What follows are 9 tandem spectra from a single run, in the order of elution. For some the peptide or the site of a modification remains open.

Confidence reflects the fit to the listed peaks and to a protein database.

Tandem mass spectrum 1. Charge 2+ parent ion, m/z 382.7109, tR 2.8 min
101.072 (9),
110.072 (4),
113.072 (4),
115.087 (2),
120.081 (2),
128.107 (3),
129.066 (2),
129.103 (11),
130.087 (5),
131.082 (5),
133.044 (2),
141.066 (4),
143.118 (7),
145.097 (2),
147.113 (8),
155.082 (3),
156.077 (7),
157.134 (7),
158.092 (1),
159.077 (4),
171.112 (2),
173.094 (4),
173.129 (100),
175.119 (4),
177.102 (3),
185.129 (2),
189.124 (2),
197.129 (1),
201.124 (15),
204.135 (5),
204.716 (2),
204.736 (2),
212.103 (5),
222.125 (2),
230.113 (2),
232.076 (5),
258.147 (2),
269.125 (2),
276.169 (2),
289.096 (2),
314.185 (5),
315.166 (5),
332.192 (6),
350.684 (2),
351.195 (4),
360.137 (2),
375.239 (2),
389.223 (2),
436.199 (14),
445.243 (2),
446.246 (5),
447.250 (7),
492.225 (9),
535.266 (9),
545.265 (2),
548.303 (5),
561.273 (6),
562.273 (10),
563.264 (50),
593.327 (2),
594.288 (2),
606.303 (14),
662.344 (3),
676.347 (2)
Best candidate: unassigned

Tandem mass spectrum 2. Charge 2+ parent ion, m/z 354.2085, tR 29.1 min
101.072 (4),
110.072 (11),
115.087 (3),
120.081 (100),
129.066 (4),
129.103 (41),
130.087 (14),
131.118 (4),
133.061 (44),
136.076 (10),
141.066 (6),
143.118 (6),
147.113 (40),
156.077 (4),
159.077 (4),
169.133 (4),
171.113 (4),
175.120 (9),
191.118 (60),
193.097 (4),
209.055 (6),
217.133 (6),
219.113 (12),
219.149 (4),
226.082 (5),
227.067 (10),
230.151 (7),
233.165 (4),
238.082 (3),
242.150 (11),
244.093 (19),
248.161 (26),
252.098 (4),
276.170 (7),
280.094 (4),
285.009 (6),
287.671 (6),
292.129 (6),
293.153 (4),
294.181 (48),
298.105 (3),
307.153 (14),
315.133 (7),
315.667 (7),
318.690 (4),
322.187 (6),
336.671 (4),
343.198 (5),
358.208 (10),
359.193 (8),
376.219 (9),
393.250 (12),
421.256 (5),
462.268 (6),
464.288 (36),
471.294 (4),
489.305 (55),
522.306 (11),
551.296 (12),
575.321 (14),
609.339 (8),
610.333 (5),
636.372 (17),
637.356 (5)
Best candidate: unidentified

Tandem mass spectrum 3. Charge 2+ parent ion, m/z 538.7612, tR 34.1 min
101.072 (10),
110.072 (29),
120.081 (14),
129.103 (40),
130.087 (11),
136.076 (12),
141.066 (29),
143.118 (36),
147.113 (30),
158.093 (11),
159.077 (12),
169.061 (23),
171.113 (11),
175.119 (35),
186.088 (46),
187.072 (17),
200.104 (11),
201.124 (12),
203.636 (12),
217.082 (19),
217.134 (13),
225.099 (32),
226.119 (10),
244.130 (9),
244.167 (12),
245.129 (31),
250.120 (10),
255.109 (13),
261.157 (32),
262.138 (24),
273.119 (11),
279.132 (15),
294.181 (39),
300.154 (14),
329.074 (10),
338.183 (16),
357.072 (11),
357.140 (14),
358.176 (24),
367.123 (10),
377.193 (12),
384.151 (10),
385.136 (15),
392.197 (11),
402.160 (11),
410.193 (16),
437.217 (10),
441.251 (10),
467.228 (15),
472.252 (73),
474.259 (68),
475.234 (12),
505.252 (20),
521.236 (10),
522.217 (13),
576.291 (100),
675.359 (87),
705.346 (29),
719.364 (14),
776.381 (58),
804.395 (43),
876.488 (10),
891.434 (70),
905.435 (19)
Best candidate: NASVETVDNK
Conf.: leaning
Peak assignments:
* 129.103 = y1-18
* 130.087 = y1-17
* 147.113 = y1
* 158.093 = a2
* 169.061 = b2-17
* 186.088 = b2
* 244.130 = y2-17
* 245.129 = a3
* 255.109 = b3-18
* 261.157 = y2
* 273.119 = b3
* 358.176 = y3-18
* 437.217 = y8-18^2
* 576.291 = y5
* 705.346 = y6
* 804.395 = y7
* 891.434 = y8

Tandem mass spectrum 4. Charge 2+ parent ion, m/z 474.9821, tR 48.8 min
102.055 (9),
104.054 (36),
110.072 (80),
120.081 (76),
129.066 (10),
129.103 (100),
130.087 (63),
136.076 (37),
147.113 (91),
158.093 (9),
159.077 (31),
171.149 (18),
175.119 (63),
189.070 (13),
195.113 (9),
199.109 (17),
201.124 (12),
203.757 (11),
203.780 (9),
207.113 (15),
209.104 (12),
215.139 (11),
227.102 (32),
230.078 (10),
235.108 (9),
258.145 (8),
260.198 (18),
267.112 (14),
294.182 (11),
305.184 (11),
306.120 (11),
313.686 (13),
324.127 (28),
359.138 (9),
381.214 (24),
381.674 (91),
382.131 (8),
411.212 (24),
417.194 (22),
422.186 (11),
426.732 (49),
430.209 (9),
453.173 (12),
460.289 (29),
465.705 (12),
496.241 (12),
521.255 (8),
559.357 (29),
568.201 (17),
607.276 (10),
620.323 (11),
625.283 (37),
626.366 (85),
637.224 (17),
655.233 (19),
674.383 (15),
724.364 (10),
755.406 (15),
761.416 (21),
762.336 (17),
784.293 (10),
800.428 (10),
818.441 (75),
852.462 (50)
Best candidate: none found

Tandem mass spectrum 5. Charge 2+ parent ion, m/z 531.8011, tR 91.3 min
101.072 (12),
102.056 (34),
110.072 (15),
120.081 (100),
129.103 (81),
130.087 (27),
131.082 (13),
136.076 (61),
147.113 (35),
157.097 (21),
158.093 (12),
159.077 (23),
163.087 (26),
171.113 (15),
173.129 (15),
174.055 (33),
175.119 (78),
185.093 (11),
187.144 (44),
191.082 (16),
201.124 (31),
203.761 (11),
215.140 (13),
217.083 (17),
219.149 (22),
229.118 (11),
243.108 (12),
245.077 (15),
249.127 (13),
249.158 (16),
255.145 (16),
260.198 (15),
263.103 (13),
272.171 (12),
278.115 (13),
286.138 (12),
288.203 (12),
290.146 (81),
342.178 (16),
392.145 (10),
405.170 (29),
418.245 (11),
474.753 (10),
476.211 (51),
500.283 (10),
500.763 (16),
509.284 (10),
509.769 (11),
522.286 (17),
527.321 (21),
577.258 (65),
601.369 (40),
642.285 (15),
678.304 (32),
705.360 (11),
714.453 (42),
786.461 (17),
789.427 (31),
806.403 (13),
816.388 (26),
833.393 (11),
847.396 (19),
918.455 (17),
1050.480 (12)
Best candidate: no confident match

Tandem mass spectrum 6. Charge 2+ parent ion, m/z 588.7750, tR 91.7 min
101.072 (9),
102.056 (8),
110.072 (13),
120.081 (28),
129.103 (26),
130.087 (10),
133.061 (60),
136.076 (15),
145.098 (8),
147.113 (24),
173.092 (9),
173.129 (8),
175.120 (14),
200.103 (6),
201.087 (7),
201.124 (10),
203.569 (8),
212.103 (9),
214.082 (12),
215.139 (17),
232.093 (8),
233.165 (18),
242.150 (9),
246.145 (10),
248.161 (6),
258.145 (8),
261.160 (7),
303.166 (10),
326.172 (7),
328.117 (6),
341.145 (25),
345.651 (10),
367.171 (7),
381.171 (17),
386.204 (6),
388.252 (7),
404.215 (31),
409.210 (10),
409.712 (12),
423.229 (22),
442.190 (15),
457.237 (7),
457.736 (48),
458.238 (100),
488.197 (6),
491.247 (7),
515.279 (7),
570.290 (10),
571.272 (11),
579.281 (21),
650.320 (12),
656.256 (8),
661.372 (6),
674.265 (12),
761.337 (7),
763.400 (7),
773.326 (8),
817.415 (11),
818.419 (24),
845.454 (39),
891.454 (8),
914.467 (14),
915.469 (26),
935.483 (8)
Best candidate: KEQEEEEQK
Conf.: doubtful
Peak assignments:
* 101.072 = immonium Q
* 102.056 = immonium E
* 129.103 = y1-18
* 130.087 = y1-17
* 147.113 = y1
* 258.145 = b2
* 386.204 = b3
* 404.215 = y3
* 773.326 = b6
Likely also present: EITALAPSTM[+15.9949]K (2+), giving y5 579.281, y6 650.320, y7 763.400, y9 935.483

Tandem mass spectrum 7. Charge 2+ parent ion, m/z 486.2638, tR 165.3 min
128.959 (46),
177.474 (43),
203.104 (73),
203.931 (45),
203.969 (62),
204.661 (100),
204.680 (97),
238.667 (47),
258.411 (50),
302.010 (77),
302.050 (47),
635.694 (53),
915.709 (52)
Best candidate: unidentified

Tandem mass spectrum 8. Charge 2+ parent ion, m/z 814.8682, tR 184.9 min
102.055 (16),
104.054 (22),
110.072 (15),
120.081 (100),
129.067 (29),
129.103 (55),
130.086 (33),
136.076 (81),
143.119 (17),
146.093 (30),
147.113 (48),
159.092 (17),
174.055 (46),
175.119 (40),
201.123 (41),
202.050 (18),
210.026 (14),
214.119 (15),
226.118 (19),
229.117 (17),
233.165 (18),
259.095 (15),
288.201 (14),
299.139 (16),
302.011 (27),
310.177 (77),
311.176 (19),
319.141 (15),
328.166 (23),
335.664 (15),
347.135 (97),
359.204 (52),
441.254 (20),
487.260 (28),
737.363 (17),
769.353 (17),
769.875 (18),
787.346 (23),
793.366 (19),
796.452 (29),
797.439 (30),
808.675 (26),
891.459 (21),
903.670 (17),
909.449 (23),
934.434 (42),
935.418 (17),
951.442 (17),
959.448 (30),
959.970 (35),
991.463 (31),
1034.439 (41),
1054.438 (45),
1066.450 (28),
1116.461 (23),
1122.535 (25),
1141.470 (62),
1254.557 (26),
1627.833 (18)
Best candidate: unknown

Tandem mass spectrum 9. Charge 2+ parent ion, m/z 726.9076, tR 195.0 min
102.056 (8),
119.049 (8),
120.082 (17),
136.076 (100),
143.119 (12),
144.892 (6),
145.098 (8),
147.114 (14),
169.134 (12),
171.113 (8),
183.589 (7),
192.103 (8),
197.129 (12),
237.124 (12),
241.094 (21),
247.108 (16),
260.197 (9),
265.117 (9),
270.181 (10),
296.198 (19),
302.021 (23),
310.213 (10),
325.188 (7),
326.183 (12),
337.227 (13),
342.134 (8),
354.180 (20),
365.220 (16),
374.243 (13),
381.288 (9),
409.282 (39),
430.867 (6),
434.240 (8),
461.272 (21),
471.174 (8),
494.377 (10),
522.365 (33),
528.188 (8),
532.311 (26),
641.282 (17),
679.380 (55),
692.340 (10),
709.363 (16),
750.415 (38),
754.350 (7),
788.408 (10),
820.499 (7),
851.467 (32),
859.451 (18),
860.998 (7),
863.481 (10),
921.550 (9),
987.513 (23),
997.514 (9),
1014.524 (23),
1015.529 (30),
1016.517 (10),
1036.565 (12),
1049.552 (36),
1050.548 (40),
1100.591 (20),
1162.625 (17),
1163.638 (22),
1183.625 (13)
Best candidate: GLVFDTLYGNLLK
Conf.: leaning
Peak assignments:
* 120.082 = immonium F
* 136.076 = immonium Y
* 143.119 = a2
* 147.114 = y1
* 171.113 = b2
* 260.197 = y2
* 270.181 = b3
* 461.272 = y8^2
* 820.499 = y7
* 921.550 = y8
* 1036.565 = y9
* 1183.625 = y10
Likely also present: IPVVLPEDEGIYTAFASNIK (3+), giving b3 310.213, b4 409.282, b5 522.365, y5 532.311, y6 679.380, y7 750.415, y8 851.467, y9 1014.524, b10 1049.552

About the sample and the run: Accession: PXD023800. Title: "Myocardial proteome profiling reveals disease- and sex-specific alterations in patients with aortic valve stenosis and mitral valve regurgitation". Organism of origin: Homo sapiens. Left ventricular myocardial biopsies from patients with aortic valve stenosis, mitral valve regurgitation and healthy donor hearts were profiled by label-free proteomics to find disease- and sex-specific protein changes. Individual samples were measured on an Orbitrap Fusion, and a pooled reference peptide mix from all groups was measured on a Q Exactive HF-X. Recorded for this sample: run type: pooled QC; method: Q Exactive HF-X, label-free data-dependent acquisition, unfractionated. Proteins were cut into peptides with trypsin. Fragmentation used: HCD.